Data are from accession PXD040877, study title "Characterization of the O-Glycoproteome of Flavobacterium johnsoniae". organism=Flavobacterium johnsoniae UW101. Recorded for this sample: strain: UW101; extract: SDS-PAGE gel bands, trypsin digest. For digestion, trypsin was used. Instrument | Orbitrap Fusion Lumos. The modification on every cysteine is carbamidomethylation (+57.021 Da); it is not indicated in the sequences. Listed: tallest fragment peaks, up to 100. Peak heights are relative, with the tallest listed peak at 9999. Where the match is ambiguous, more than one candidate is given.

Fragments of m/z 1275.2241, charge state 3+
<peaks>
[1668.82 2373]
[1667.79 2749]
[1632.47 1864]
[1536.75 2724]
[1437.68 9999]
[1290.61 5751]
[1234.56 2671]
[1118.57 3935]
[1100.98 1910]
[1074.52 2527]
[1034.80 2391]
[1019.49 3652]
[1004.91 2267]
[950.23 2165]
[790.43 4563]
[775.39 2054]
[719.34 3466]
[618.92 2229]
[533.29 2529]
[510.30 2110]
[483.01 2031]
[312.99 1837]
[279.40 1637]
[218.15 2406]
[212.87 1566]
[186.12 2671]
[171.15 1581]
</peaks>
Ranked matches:
1) VVGKDEFNNACACSAACSSGAMVFGDVNDKESEVAK (prob. 0.90)
PTMs: only the fixed ones
Calculated monoisotopic mass: 3822.6594 Da
Source protein: 4Fe-4S ferredoxin, iron-sulfur binding domain protein (Fjoh_1635, A5FJF2)
Residues: 955-990
Precursor neutral mass: 3822.650 Da
Residues the ladder does not order: V1-F7, N8-A10, A12-A21, G25-D26, N28-D29, K30-E31, S32-V34, A35-K36
Fragment assignments:
171.15 → a2
186.12 → internal GK
218.15 → y2
533.29 → y5
719.34 → y13^2
775.39 → b7
790.43 → y7
1019.49 → y9
1074.52 → b10
1118.57 → y10
1234.56 → b11
1290.61 → y12
1437.68 → y13
1536.75 → y14
1667.79 → y15